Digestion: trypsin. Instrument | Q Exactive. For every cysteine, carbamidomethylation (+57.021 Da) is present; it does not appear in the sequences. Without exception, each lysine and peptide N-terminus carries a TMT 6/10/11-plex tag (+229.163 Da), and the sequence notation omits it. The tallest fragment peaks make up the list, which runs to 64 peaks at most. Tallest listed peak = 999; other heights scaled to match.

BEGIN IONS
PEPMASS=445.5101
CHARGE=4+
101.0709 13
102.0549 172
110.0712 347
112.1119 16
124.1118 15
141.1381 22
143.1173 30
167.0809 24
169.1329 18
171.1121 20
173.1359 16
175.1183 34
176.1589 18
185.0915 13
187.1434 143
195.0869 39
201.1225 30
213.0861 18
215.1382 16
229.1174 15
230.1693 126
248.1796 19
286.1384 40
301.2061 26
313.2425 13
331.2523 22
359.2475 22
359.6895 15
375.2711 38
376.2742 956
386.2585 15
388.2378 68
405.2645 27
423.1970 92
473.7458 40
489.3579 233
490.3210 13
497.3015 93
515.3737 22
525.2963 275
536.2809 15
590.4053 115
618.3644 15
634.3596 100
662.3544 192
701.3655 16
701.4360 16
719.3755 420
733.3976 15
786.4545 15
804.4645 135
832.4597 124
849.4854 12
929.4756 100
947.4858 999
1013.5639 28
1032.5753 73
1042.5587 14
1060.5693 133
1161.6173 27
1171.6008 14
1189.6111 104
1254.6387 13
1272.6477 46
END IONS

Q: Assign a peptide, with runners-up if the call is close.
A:
1. ASHHGIDLETIK (prob. 0.99)

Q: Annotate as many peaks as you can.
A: immonium E (102.0549), immonium H (110.0712), internal-GI-28 (143.1173), internal-GI (171.1121), internal-TI-28 (187.1434), internal-HG (195.0869), internal-ID-28 (201.1225), internal-TI (215.1382), internal-ID (229.1174), whole tag (230.1693), internal-GID (286.1384), b1 (301.2061), y1-17 (359.2475), y1 (376.2742), b2 (388.2378), internal-HGID (423.1970), y2 (489.3579), a3 (497.3015), b3 (525.2963), y3 (590.4053), a4 (634.3596), b4 (662.3544), b5-18 (701.3655), y4-18 (701.4360), b5 (719.3755), a6 (804.4645), b6 (832.4597), b7-18 (929.4756), b7 (947.4858), a8 (1032.5753), b8-18 (1042.5587), b8 (1060.5693), a9 (1161.6173), b9-18 (1171.6008), b9 (1189.6111), b10-18 (1272.6477)

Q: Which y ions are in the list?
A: y1, y2 and y3.

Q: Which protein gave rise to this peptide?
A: Aspartate--tRNA ligase, cytoplasmic (NEMVEDRAFT_v1g205625, A7S265), residues 447 to 458.

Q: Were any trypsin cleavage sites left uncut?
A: No missed sites.

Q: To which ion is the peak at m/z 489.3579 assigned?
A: The ion at m/z 489.3579 is y2, corresponding to the last 2 residues (IK), charge 1+.